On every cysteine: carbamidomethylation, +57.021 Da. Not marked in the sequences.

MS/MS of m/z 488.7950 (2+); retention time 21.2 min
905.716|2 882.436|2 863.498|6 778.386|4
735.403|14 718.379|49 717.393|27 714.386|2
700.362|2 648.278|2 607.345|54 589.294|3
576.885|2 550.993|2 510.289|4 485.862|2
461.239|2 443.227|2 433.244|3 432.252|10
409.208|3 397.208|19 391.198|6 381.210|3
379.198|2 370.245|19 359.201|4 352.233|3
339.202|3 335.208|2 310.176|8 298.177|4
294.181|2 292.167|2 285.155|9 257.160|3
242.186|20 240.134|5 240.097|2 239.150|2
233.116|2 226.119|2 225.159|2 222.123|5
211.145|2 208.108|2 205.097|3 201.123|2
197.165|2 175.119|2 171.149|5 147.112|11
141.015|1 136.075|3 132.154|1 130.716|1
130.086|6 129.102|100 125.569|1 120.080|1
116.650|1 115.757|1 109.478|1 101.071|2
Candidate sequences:
- LKQPISYK | very strong
Formula: C46H77N11O12 | Calculated monoisotopic mass: 975.5753 Da | Share of listed intensity explained: 81% | Bonds covered: 7 of 7 | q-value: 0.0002 | Protein's organism: Flavobacterium johnsoniae | Precursor neutral mass: 975.575 Da
Marked peaks:
  129.102 y1-H2O
  607.345 y5
  718.379 y6-NH3
  717.393 y6-H2O
  242.186 b2
  397.208 y3
  370.245 b3
  735.403 y6
  147.112 y1
  432.252 y7^2+
  310.176 y2
  863.498 y7
  130.086 y1-NH3
  359.201 y6-H2O^2+
  298.177 int PIS
  510.289 y4
  136.075 imm(Y)
  257.160 int KQ
  339.202 int QPI
  352.233 b3-H2O
  211.145 int PI
  461.239 int PISY
  379.198 y3-H2O
  225.159 b2-NH3
  292.167 y2-H2O
  201.123 int IS
  101.071 imm(Q)
  226.119 int QP

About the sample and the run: Sample: Flavobacterium johnsoniae UW101. The sample: strain: UW101; extract: SDS-PAGE gel bands, trypsin digest. Digested with trypsin. Analysis was carried out on Orbitrap Fusion Lumos.